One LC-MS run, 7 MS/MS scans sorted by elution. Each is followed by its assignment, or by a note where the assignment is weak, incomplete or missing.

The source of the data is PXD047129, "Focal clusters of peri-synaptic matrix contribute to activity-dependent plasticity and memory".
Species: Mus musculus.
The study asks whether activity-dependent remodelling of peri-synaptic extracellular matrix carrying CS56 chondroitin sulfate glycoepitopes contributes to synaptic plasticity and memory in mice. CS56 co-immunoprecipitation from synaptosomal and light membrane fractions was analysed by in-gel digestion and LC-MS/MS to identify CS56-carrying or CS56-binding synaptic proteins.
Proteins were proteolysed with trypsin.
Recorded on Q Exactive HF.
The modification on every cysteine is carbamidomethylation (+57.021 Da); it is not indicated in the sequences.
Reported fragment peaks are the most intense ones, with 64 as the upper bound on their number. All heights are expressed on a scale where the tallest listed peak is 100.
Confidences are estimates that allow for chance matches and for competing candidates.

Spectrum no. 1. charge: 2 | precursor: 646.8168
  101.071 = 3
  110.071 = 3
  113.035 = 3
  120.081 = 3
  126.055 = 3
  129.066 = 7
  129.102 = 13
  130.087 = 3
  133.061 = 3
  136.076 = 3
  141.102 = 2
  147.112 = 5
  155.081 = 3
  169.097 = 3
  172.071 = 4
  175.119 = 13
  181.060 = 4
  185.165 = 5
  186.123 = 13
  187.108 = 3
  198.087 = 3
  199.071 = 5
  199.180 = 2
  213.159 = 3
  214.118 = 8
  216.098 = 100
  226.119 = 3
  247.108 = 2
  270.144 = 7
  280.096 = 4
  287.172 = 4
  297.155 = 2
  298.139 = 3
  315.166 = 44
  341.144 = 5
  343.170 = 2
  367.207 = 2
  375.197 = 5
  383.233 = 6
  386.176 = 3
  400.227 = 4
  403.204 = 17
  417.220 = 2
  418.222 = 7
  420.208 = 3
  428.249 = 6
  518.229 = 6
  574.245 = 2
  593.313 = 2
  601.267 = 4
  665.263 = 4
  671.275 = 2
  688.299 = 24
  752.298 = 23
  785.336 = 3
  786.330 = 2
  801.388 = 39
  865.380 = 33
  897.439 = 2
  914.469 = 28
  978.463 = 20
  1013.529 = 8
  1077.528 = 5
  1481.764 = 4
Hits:
* QSVLM(ox)VEEWR, probability 90%
Mods: oxidation on M5
Formula: C56H89N15O18S
Precursor mass error: -3.1 ppm
Organism: Mus musculus
Peak assignments:
  101.071 = 3 <a1>
  110.071 = 3 <?>
  113.035 = 3 <?>
  120.081 = 3 <?>
  126.055 = 3 <?>
  129.066 = 7 <?>
  129.102 = 13 <?>
  130.087 = 3 <?>
  133.061 = 3 <?>
  136.076 = 3 <?>
  141.102 = 2 <?>
  147.112 = 5 <?>
  155.081 = 3 <?>
  169.097 = 3 <int SV-H2O>
  172.071 = 4 <?>
  175.119 = 13 <y1>
  181.060 = 4 <?>
  185.165 = 5 <int VL-CO>
  186.123 = 13 <?>
  187.108 = 3 <int SV>
  198.087 = 3 <b2-H2O>
  199.071 = 5 <b2-NH3>
  199.180 = 2 <?>
  213.159 = 3 <int VL>
  214.118 = 8 <?>
  216.098 = 100 <b2>
  226.119 = 3 <?>
  247.108 = 2 <?>
  270.144 = 7 <?>
  280.096 = 4 <?>
  287.172 = 4 <a3>
  297.155 = 2 <b3-H2O>
  298.139 = 3 <b3-NH3>
  315.166 = 44 <b3>
  341.144 = 5 <?>
  343.170 = 2 <?>
  367.207 = 2 <?>
  375.197 = 5 <?>
  383.233 = 6 <?>
  386.176 = 3 <?>
  400.227 = 4 <?>
  403.204 = 17 <?>
  417.220 = 2 <?>
  418.222 = 7 <?>
  420.208 = 3 <?>
  428.249 = 6 <b4>
  518.229 = 6 <?>
  574.245 = 2 <?>
  593.313 = 2 <?>
  601.267 = 4 <y4-H2O>
  665.263 = 4 <?>
  671.275 = 2 <?>
  688.299 = 24 <?>
  752.298 = 23 <?>
  785.336 = 3 <?>
  786.330 = 2 <?>
  801.388 = 39 <y6-CH4SO>
  865.380 = 33 <y6>
  897.439 = 2 <?>
  914.469 = 28 <y7-CH4SO>
  978.463 = 20 <y7>
  1013.529 = 8 <?>
  1077.528 = 5 <y8>
  1481.764 = 4 <?>

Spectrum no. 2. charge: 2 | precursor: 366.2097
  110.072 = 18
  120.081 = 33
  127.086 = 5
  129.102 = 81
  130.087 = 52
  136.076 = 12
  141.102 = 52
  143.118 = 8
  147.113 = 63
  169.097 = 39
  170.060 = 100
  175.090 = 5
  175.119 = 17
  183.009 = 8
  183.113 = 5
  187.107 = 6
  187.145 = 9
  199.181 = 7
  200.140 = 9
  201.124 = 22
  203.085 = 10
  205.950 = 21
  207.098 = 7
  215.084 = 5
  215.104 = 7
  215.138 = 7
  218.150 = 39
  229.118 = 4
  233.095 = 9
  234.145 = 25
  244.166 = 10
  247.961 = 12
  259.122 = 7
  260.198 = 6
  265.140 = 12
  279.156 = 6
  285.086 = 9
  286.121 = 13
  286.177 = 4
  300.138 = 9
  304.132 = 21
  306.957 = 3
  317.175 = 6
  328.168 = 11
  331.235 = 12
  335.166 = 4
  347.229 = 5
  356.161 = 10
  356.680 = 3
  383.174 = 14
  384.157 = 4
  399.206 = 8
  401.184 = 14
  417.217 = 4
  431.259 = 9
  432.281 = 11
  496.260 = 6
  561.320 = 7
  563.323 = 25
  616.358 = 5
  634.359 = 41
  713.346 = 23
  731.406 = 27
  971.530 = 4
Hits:
* MTAPAIK, probability 90%
Mods: none
Formula: C32H58N8O9S
Precursor mass error: +0.1 ppm
Organism: Mus musculus
Peak assignments:
  110.072 = 18 <?>
  120.081 = 33 <?>
  127.086 = 5 <?>
  129.102 = 81 <y1-H2O>
  130.087 = 52 <y1-NH3>
  136.076 = 12 <?>
  141.102 = 52 <?>
  143.118 = 8 <?>
  147.113 = 63 <y1>
  169.097 = 39 <?>
  170.060 = 100 <?>
  175.090 = 5 <?>
  175.119 = 17 <?>
  183.009 = 8 <?>
  183.113 = 5 <?>
  187.107 = 6 <?>
  187.145 = 9 <?>
  199.181 = 7 <?>
  200.140 = 9 <?>
  201.124 = 22 <?>
  203.085 = 10 <?>
  205.950 = 21 <?>
  207.098 = 7 <?>
  215.084 = 5 <b2-H2O>
  215.104 = 7 <?>
  215.138 = 7 <?>
  218.150 = 39 <?>
  229.118 = 4 <?>
  233.095 = 9 <b2>
  234.145 = 25 <?>
  244.166 = 10 <?>
  247.961 = 12 <?>
  259.122 = 7 <?>
  260.198 = 6 <y2>
  265.140 = 12 <?>
  279.156 = 6 <?>
  285.086 = 9 <?>
  286.121 = 13 <b3-H2O>
  286.177 = 4 <?>
  300.138 = 9 <?>
  304.132 = 21 <b3>
  306.957 = 3 <?>
  317.175 = 6 <?>
  328.168 = 11 <?>
  331.235 = 12 <y3>
  335.166 = 4 <?>
  347.229 = 5 <?>
  356.161 = 10 <?>
  356.680 = 3 <?>
  383.174 = 14 <b4-H2O>
  384.157 = 4 <?>
  399.206 = 8 <?>
  401.184 = 14 <b4>
  417.217 = 4 <?>
  431.259 = 9 <?>
  432.281 = 11 <?>
  496.260 = 6 <?>
  561.320 = 7 <?>
  563.323 = 25 <?>
  616.358 = 5 <?>
  634.359 = 41 <?>
  713.346 = 23 <?>
  731.406 = 27 <?>
  971.530 = 4 <?>

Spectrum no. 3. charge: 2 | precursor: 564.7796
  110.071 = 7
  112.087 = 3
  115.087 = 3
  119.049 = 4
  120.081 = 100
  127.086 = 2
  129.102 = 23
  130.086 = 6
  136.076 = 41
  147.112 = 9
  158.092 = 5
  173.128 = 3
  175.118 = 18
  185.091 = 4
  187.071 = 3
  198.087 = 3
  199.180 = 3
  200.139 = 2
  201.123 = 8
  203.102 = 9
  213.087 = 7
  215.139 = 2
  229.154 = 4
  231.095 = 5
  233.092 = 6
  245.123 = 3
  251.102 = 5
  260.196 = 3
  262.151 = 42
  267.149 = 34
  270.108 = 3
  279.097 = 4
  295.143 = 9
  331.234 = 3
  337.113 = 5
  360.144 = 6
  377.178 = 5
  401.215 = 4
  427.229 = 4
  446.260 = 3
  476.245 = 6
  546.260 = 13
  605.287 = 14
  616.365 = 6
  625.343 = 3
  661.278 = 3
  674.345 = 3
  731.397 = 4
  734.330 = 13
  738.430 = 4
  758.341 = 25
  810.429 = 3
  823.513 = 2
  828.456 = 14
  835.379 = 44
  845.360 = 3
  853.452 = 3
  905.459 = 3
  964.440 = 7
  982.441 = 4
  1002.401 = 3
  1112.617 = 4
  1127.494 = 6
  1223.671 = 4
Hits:
* EGGGPDGLDALK, probability 90%
Mods: none
Formula: C47H77N13O19
Precursor mass error: -1.1 ppm
Organism: Mus musculus
Peak assignments:
  110.071 = 7 <?>
  112.087 = 3 <?>
  115.087 = 3 <?>
  119.049 = 4 <?>
  120.081 = 100 <?>
  127.086 = 2 <?>
  129.102 = 23 <y1-H2O>
  130.086 = 6 <y1-NH3>
  136.076 = 41 <?>
  147.112 = 9 <y1>
  158.092 = 5 <?>
  173.128 = 3 <?>
  175.118 = 18 <?>
  185.091 = 4 <?>
  187.071 = 3 <b2>
  198.087 = 3 <?>
  199.180 = 3 <?>
  200.139 = 2 <?>
  201.123 = 8 <?>
  203.102 = 9 <?>
  213.087 = 7 <?>
  215.139 = 2 <?>
  229.154 = 4 <?>
  231.095 = 5 <?>
  233.092 = 6 <?>
  245.123 = 3 <?>
  251.102 = 5 <?>
  260.196 = 3 <y2>
  262.151 = 42 <?>
  267.149 = 34 <?>
  270.108 = 3 <?>
  279.097 = 4 <?>
  295.143 = 9 <?>
  331.234 = 3 <y3>
  337.113 = 5 <?>
  360.144 = 6 <?>
  377.178 = 5 <?>
  401.215 = 4 <?>
  427.229 = 4 <?>
  446.260 = 3 <y4>
  476.245 = 6 <?>
  546.260 = 13 <?>
  605.287 = 14 <?>
  616.365 = 6 <y6>
  625.343 = 3 <?>
  661.278 = 3 <?>
  674.345 = 3 <?>
  731.397 = 4 <y7>
  734.330 = 13 <?>
  738.430 = 4 <?>
  758.341 = 25 <?>
  810.429 = 3 <y8-H2O>
  823.513 = 2 <?>
  828.456 = 14 <y8>
  835.379 = 44 <?>
  845.360 = 3 <?>
  853.452 = 3 <?>
  905.459 = 3 <?>
  964.440 = 7 <b11-H2O>
  982.441 = 4 <b11>
  1002.401 = 3 <?>
  1112.617 = 4 <?>
  1127.494 = 6 <?>
  1223.671 = 4 <?>
Apparently also in the isolation window: FFTEEVDSR (2+, m/z 565.26): 175.118 y1; 262.151 y2; 295.143 b2; 377.178 y3; 476.245 y4; 605.287 y5; 734.330 y6; 835.379 y7

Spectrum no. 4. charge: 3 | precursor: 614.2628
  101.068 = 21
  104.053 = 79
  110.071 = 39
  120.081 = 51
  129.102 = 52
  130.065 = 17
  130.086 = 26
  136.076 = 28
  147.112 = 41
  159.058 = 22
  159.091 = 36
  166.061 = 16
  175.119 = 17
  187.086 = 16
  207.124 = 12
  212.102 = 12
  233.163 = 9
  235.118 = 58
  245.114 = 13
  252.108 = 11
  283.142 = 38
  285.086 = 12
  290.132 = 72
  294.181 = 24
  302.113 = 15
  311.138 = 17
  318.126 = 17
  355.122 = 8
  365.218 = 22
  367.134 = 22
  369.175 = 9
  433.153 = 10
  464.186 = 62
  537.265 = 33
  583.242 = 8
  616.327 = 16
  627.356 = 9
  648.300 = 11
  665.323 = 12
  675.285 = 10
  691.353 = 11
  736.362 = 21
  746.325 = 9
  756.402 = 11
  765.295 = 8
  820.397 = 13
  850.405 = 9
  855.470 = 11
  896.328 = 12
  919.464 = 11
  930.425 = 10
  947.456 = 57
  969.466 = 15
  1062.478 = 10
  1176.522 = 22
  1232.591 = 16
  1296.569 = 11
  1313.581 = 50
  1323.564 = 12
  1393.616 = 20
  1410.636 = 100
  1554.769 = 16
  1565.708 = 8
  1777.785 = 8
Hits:
* MEDSM(ox)GGCGIRPWGSGK, probability 50%
* M(ox)EDSMGGCGIRPWGSGK, probability 10%
* none of these, probability 40%
Peak assignments under the best match:
  101.068 = 21 <?>
  104.053 = 79 <M immonium>
  110.071 = 39 <?>
  120.081 = 51 <?>
  129.102 = 52 <y1-H2O>
  130.065 = 17 <?>
  130.086 = 26 <y1-NH3>
  136.076 = 28 <?>
  147.112 = 41 <y1>
  159.058 = 22 <?>
  159.091 = 36 <W immonium>
  166.061 = 16 <?>
  175.119 = 17 <?>
  187.086 = 16 <?>
  207.124 = 12 <?>
  212.102 = 12 <?>
  233.163 = 9 <?>
  235.118 = 58 <?>
  245.114 = 13 <?>
  252.108 = 11 <?>
  283.142 = 38 <?>
  285.086 = 12 <?>
  290.132 = 72 <?>
  294.181 = 24 <?>
  302.113 = 15 <?>
  311.138 = 17 <?>
  318.126 = 17 <?>
  355.122 = 8 <?>
  365.218 = 22 <?>
  367.134 = 22 <?>
  369.175 = 9 <?>
  433.153 = 10 <?>
  464.186 = 62 <?>
  537.265 = 33 <?>
  583.242 = 8 <?>
  616.327 = 16 <?>
  627.356 = 9 <?>
  648.300 = 11 <?>
  665.323 = 12 <?>
  675.285 = 10 <?>
  691.353 = 11 <?>
  736.362 = 21 <?>
  746.325 = 9 <?>
  756.402 = 11 <?>
  765.295 = 8 <?>
  820.397 = 13 <?>
  850.405 = 9 <?>
  855.470 = 11 <?>
  896.328 = 12 <?>
  919.464 = 11 <?>
  930.425 = 10 <?>
  947.456 = 57 <?>
  969.466 = 15 <?>
  1062.478 = 10 <?>
  1176.522 = 22 <?>
  1232.591 = 16 <?>
  1296.569 = 11 <?>
  1313.581 = 50 <?>
  1323.564 = 12 <?>
  1393.616 = 20 <?>
  1410.636 = 100 <?>
  1554.769 = 16 <?>
  1565.708 = 8 <?>
  1777.785 = 8 <?>
Apparently also in the isolation window: MWDPHNDPNAQGDAFK (3+, m/z 614.93): 294.181 y2; 318.126 b2; 365.218 y3; 433.153 b3; 537.265 y5; 665.323 y6; 736.362 y7; 850.405 y8; 947.456 y9; 1062.478 y10; 1176.522 y11; 1313.581 y12; 1410.636 y13

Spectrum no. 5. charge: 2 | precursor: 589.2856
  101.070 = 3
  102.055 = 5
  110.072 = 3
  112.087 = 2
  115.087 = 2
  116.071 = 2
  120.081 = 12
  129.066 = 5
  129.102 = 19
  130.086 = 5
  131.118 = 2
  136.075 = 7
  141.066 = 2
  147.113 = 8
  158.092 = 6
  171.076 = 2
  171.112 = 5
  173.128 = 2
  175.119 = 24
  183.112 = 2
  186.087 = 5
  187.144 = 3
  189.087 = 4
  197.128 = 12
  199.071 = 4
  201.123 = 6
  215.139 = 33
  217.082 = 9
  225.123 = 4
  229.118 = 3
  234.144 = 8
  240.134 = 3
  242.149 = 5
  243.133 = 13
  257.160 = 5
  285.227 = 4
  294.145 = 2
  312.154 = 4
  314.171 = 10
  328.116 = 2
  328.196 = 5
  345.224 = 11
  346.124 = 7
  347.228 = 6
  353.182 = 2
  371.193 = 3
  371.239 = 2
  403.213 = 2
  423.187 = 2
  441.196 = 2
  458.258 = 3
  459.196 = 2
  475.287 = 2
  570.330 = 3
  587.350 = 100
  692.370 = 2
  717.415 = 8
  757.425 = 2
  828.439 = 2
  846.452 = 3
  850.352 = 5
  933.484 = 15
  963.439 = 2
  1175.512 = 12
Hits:
* LTISAECPMR, probability 90%
Mods: only the fixed ones
Formula: C48H84N14O16S2
Precursor mass error: -5.5 ppm
Organism: Mus musculus
Peak assignments:
  101.070 = 3 <?>
  102.055 = 5 <E immonium>
  110.072 = 3 <?>
  112.087 = 2 <R-NH3 immonium>
  115.087 = 2 <?>
  116.071 = 2 <?>
  120.081 = 12 <?>
  129.066 = 5 <?>
  129.102 = 19 <?>
  130.086 = 5 <?>
  131.118 = 2 <?>
  136.075 = 7 <?>
  141.066 = 2 <?>
  147.113 = 8 <?>
  158.092 = 6 <y1-NH3>
  171.076 = 2 <?>
  171.112 = 5 <?>
  173.128 = 2 <?>
  175.119 = 24 <y1>
  183.112 = 2 <?>
  186.087 = 5 <?>
  187.144 = 3 <a2>
  189.087 = 4 <?>
  197.128 = 12 <b2-H2O>
  199.071 = 4 <?>
  201.123 = 6 <?>
  215.139 = 33 <b2>
  217.082 = 9 <?>
  225.123 = 4 <?>
  229.118 = 3 <?>
  234.144 = 8 <?>
  240.134 = 3 <?>
  242.149 = 5 <?>
  243.133 = 13 <?>
  257.160 = 5 <?>
  285.227 = 4 <?>
  294.145 = 2 <?>
  312.154 = 4 <?>
  314.171 = 10 <?>
  328.116 = 2 <?>
  328.196 = 5 <?>
  345.224 = 11 <?>
  346.124 = 7 <?>
  347.228 = 6 <?>
  353.182 = 2 <?>
  371.193 = 3 <?>
  371.239 = 2 <?>
  403.213 = 2 <y3>
  423.187 = 2 <?>
  441.196 = 2 <?>
  458.258 = 3 <?>
  459.196 = 2 <?>
  475.287 = 2 <?>
  570.330 = 3 <?>
  587.350 = 100 <?>
  692.370 = 2 <?>
  717.415 = 8 <?>
  757.425 = 2 <?>
  828.439 = 2 <?>
  846.452 = 3 <?>
  850.352 = 5 <y7>
  933.484 = 15 <?>
  963.439 = 2 <y8>
  1175.512 = 12 <?>

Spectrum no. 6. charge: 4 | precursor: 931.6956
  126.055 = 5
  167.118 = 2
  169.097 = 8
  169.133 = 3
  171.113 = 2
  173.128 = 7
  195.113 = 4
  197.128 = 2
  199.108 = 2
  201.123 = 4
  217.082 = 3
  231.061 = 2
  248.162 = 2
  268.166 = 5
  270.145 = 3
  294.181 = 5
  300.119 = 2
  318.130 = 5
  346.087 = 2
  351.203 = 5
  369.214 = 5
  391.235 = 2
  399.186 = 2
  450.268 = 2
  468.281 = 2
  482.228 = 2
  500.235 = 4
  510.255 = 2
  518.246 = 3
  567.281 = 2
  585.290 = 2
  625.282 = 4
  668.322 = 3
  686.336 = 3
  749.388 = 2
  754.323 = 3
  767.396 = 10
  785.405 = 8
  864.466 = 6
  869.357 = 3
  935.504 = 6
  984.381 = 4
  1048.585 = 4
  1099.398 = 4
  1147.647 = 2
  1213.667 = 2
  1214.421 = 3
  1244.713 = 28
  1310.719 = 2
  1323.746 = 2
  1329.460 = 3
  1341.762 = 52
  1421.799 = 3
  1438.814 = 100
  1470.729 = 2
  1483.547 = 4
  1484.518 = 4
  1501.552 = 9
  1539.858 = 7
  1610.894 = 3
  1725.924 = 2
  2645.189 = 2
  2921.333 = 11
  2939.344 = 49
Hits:
* TVSETPAVPPVSEDEDDDDDATPPPVIAPRPEHTK, probability 90%
Mods: none
Formula: C159H247N41O62
Precursor mass error: +2.6 ppm
Organism: Mus musculus
Peak assignments:
  126.055 = 5 <?>
  167.118 = 2 <int PP-CO>
  169.097 = 8 <int PA>
  169.133 = 3 <int VP-CO>
  171.113 = 2 <int AV>
  173.128 = 7 <a2>
  195.113 = 4 <int PP>
  197.128 = 2 <int VP>
  199.108 = 2 <int TP>
  201.123 = 4 <b2>
  217.082 = 3 <int SE>
  231.061 = 2 <int DD>
  248.162 = 2 <y2>
  268.166 = 5 <int PAV>
  270.145 = 3 <b3-H2O>
  294.181 = 5 <int VPP>
  300.119 = 2 <int SET-H2O>
  318.130 = 5 <int SET>
  346.087 = 2 <int DDD>
  351.203 = 5 <?>
  369.214 = 5 <int TPAV>
  391.235 = 2 <int PPPV>
  399.186 = 2 <b4-H2O>
  450.268 = 2 <?>
  468.281 = 2 <?>
  482.228 = 2 <?>
  500.235 = 4 <b5-H2O>
  510.255 = 2 <int PPVSE>
  518.246 = 3 <b5>
  567.281 = 2 <?>
  585.290 = 2 <?>
  625.282 = 4 <int PPVSED>
  668.322 = 3 <b7-H2O>
  686.336 = 3 <b7>
  749.388 = 2 <?>
  754.323 = 3 <?>
  767.396 = 10 <b8-H2O>
  785.405 = 8 <b8>
  864.466 = 6 <y7>
  869.357 = 3 <?>
  935.504 = 6 <y8>
  984.381 = 4 <?>
  1048.585 = 4 <y9>
  1099.398 = 4 <?>
  1147.647 = 2 <y10>
  1213.667 = 2 <?>
  1214.421 = 3 <?>
  1244.713 = 28 <y11>
  1310.719 = 2 <?>
  1323.746 = 2 <y12-H2O>
  1329.460 = 3 <?>
  1341.762 = 52 <y12>
  1421.799 = 3 <y13-NH3>
  1438.814 = 100 <y13>
  1470.729 = 2 <?>
  1483.547 = 4 <?>
  1484.518 = 4 <?>
  1501.552 = 9 <?>
  1539.858 = 7 <y14>
  1610.894 = 3 <y15>
  1725.924 = 2 <y16>
  2645.189 = 2 <?>
  2921.333 = 11 <y27-H2O>
  2939.344 = 49 <y27>

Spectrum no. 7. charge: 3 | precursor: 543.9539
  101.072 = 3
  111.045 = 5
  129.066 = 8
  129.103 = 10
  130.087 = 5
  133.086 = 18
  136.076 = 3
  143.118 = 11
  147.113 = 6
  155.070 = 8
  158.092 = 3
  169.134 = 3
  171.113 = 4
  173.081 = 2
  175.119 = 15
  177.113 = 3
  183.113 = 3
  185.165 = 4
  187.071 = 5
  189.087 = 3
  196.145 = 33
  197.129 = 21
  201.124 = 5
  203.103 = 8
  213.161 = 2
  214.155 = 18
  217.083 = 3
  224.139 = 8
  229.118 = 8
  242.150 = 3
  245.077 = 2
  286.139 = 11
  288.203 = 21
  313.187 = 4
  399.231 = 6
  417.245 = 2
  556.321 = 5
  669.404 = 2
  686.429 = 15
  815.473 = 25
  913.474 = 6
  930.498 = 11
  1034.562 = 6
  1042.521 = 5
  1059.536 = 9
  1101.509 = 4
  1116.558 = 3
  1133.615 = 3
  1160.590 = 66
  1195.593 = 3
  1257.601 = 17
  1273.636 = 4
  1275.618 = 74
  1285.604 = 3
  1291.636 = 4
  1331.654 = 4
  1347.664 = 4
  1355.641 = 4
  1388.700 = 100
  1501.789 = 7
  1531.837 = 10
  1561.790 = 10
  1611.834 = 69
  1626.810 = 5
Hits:
* QILDTEDELRELR, probability 99%
Mods: none
Formula: C68H116N20O26
Precursor mass error: +1.8 ppm
Organism: Mus musculus
Peak assignments:
  101.072 = 3 <a1>
  111.045 = 5 <?>
  129.066 = 8 <?>
  129.103 = 10 <?>
  130.087 = 5 <?>
  133.086 = 18 <?>
  136.076 = 3 <?>
  143.118 = 11 <?>
  147.113 = 6 <?>
  155.070 = 8 <?>
  158.092 = 3 <y1-NH3>
  169.134 = 3 <?>
  171.113 = 4 <?>
  173.081 = 2 <?>
  175.119 = 15 <y1>
  177.113 = 3 <?>
  183.113 = 3 <?>
  185.165 = 4 <?>
  187.071 = 5 <?>
  189.087 = 3 <int DT-CO>
  196.145 = 33 <?>
  197.129 = 21 <?>
  201.124 = 5 <int LD-CO>
  203.103 = 8 <?>
  213.161 = 2 <?>
  214.155 = 18 <a2>
  217.083 = 3 <int DT>
  224.139 = 8 <b2-H2O>
  229.118 = 8 <int LD>
  242.150 = 3 <b2>
  245.077 = 2 <int ED>
  286.139 = 11 <?>
  288.203 = 21 <y2>
  313.187 = 4 <?>
  399.231 = 6 <y3-H2O>
  417.245 = 2 <y3>
  556.321 = 5 <y4-NH3>
  669.404 = 2 <y5-NH3>
  686.429 = 15 <y5>
  815.473 = 25 <y6>
  913.474 = 6 <y7-NH3>
  930.498 = 11 <y7>
  1034.562 = 6 <?>
  1042.521 = 5 <y8-NH3>
  1059.536 = 9 <y8>
  1101.509 = 4 <?>
  1116.558 = 3 <?>
  1133.615 = 3 <?>
  1160.590 = 66 <y9>
  1195.593 = 3 <b10-H2O>
  1257.601 = 17 <y10-H2O>
  1273.636 = 4 <?>
  1275.618 = 74 <y10>
  1285.604 = 3 <?>
  1291.636 = 4 <?>
  1331.654 = 4 <?>
  1347.664 = 4 <?>
  1355.641 = 4 <?>
  1388.700 = 100 <y11>
  1501.789 = 7 <y12>
  1531.837 = 10 <?>
  1561.790 = 10 <?>
  1611.834 = 69 <?>
  1626.810 = 5 <?>